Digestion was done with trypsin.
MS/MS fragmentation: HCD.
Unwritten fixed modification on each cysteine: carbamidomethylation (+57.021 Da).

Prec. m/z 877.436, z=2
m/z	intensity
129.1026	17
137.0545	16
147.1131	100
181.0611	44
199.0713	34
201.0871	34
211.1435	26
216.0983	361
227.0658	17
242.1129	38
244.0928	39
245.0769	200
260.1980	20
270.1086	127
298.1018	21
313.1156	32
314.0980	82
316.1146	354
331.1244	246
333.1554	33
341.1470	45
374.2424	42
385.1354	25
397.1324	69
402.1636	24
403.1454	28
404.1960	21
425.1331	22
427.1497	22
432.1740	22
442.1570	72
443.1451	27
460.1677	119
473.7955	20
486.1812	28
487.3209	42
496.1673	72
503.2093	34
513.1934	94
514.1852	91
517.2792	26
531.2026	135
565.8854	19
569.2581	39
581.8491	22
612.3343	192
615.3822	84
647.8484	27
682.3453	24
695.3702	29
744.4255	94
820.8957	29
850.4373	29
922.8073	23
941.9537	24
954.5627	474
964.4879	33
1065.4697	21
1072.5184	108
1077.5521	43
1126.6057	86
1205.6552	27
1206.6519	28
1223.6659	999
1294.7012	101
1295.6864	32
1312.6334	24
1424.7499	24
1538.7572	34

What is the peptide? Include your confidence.
SQDEAPGDPIQ(deam)QLNLK (98%)

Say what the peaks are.
129.1026: y1-H2O; 147.1131: y1; 199.0713: b2-NH3; 201.0871: int EA; 211.1435: int PI; 216.0983: b2; 227.0658: int DE-H2O; 244.0928: int QD; 245.0769: int DE; 260.1980: y2; 270.1086: int PGD; 298.1018: int DEA-H2O; 313.1156: b3-H2O; 314.0980: b3-NH3; 316.1146: int DEA; 331.1244: b3; 341.1470: int APGD; 374.2424: y3; 432.1740: a4; 442.1570: b4-H2O; 443.1451: b4-NH3; 460.1677: b4; 487.3209: y4; 503.2093: a5; 513.1934: b5-H2O; 514.1852: b5-NH3; 531.2026: b5; 612.3343: y11^2; 615.3822: y5; 647.8484: y12^2; 695.3702: int PIQ(deam)QLN; 744.4255: y6; 954.5627: y8; 1126.6057: y10; 1205.6552: y11-H2O; 1206.6519: y11-NH3; 1223.6659: y11; 1294.7012: y12; 1538.7572: y14

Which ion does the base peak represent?
The peak at m/z 1223.6659 belongs to y11, i.e. the last 11 residues (PGDPIQQLNLK), charge 1+.

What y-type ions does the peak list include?
y1, y2, y3, y4, y5, y6, y8, y10, y11, y12 and y14.